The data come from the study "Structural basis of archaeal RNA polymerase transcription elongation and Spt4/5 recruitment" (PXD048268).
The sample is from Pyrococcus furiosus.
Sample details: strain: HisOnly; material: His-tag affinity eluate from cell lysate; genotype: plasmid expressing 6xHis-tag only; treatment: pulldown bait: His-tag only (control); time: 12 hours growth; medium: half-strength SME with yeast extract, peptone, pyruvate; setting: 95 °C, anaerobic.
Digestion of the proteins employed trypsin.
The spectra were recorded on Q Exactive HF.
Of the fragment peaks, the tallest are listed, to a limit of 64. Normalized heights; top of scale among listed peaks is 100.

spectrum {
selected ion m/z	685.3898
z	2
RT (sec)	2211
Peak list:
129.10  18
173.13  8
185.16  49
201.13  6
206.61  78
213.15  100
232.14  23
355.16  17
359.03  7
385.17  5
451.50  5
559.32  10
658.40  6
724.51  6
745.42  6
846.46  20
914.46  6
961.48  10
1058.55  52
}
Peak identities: 232.14 y2+ +GR, 559.32 y5+ +IVD, 658.40 y6+ +V, 745.42 y7+ +S, 846.46 y8+ +T, 1058.55 y10+ +PD, 185.16 a2+
Call: VLVPDTSVIVDGR
Posterior probability: 99%
Modified residues: none | Precursor error: +2.7 ppm | Explained intensity: 39% | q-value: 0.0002 | Stretches of unproven order: V1-V3, P4-D5, I9-D11, G12-R13